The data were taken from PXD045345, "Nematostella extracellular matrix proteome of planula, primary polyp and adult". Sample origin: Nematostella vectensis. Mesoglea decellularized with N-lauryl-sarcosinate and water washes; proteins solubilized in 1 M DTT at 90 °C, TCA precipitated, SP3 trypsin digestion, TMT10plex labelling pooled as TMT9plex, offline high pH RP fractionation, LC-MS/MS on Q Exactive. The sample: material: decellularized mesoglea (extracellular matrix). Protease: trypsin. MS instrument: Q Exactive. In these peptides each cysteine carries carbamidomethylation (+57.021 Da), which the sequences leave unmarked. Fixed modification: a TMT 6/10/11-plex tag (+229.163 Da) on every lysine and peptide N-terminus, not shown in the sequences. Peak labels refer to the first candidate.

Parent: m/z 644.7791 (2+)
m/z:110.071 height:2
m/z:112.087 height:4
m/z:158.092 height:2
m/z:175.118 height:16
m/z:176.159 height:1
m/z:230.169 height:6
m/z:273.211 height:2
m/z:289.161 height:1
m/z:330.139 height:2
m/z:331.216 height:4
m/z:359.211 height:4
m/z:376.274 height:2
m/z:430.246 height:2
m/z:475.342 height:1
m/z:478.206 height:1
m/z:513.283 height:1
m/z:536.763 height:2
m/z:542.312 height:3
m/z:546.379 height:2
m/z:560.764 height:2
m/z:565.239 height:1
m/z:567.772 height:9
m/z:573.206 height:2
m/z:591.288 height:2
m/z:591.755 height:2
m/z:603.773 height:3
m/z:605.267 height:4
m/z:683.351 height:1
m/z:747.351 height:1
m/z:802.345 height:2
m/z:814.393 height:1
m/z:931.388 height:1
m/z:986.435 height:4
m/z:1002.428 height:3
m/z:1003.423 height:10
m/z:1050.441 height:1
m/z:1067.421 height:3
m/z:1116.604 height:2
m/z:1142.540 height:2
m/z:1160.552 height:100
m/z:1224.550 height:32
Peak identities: 175.12 y1 +R; 478.21 y4 +MGD; 565.24 y5 +S; 359.21 b1 +E; 430.25 b2 +A; 158.09 y1-17; 330.14 y3-17; 513.28 b3-64; 747.35 b5-64; 1050.44 b8-64; 331.22 a1; 112.09 imm(R-17); 230.17 cleaved tag
Candidate peptides:
* EAM(+15.99)M(+15.99)SMGDR (confidence 90%)
Modifications: oxidation on M3 and oxidation on M4; Molecular formula: C46[13C]4H86N13[15N]O19S3; Error: -1.9 ppm; Share of listed intensity explained: 19%; Bonds covered: 5 of 8; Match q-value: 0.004; Protein: EF-hand domain-containing protein (NEMVEDRAFT_v1g240868, A7RUY1); Position in protein: 124-132; Species: Nematostella vectensis; Order not shown by the fragments: M6-D8